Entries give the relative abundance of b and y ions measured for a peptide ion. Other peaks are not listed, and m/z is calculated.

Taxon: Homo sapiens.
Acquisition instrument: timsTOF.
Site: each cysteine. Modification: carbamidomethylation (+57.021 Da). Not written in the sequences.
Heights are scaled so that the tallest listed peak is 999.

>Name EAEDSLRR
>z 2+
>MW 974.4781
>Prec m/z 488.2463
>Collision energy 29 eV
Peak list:
330.130(541) (b3)
331.220(356) (y2)
444.304(385) (y3)
445.157(517) (b4)
531.336(897) (y4)
532.189(263) (b5)
645.273(273) (b6)
646.363(999) (y5)
775.406(180) (y6)
801.374(429) (b7)
846.443(370) (y7)

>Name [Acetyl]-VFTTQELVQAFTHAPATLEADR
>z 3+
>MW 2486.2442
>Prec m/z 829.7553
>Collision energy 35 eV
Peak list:
289.155(431) (b2)
390.202(513) (b3)
490.226(294) (y4)
491.250(315) (b4)
540.775(356) (y10^2+)
619.309(349) (b5)
664.833(540) (y12^2+)
700.352(698) (y13^2+)
704.357(643) (y6)
748.351(342) (b6)
764.381(575) (y14^2+)
813.915(554) (y15^2+)
856.936(848) (b15^2+)
861.435(459) (b7)
870.457(212) (y16^2+)
872.447(185) (y8)
934.979(773) (y17^2+)
960.504(301) (b8)
999.008(404) (y18^2+)
999.520(554) (b18^2+)
1049.532(424) (y19^2+)
1080.543(212) (y10)
1100.056(999) (y20^2+)
1159.599(417) (b10)
1173.590(486) (y21^2+)
1181.591(917) (y11)
1328.659(342) (y12)

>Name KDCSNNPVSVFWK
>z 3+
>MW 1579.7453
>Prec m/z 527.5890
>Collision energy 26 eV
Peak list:
360.142(682) (b6^2+)
408.669(533) (b7^2+)
431.745(537) (y7^2+)
480.261(295) (y3)
491.192(374) (b4)
579.329(273) (y4)
605.235(145) (b5)
666.361(999) (y5)
719.278(616) (b6)
765.429(321) (y6)
862.482(273) (y7)
915.399(326) (b8)

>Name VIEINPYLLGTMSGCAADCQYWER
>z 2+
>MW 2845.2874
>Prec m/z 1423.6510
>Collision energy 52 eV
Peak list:
304.162(278) (y2)
342.202(454) (b3)
455.286(187) (b4)
490.241(379) (y3)
569.329(999) (b5)
653.304(252) (y4)
666.382(484) (b6)
781.363(368) (y5)
829.445(979) (b7)
941.393(187) (y6)
942.529(187) (b8)
1055.614(414) (b9)
1056.420(197) (y7)
1112.635(177) (b10)
1127.458(232) (y8)
1198.495(510) (y9)
1213.683(419) (b11)
1358.525(323) (y10)
1415.547(262) (y11)
1502.579(156) (y12)

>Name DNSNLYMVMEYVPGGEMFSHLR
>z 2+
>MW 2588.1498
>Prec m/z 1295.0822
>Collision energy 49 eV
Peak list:
544.236(292) (b5)
659.362(609) (y5)
707.299(999) (b6)
976.467(244) (y8)
1033.488(512) (y9)
1130.541(463) (y10)
1392.673(227) (y12)

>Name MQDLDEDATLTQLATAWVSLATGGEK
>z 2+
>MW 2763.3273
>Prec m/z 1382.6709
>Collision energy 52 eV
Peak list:
333.177(260) (y3)
390.198(369) (y4)
488.217(189) (b4)
491.246(319) (y5)
562.283(588) (y6)
603.244(479) (b5)
675.367(432) (y7)
732.287(424) (b6)
762.399(999) (y8)
847.314(290) (b7)
861.468(210) (y9)
918.351(697) (b8)
1019.399(684) (b9)
1047.547(592) (y10)
1118.584(218) (y11)
1132.483(252) (b10)
1219.632(269) (y12)
1233.530(189) (b11)
1290.669(348) (y13)
1403.753(189) (y14)
1474.673(290) (b13)
1531.812(432) (y15)
1545.710(164) (b14)
1632.859(235) (y16)
1646.758(323) (b15)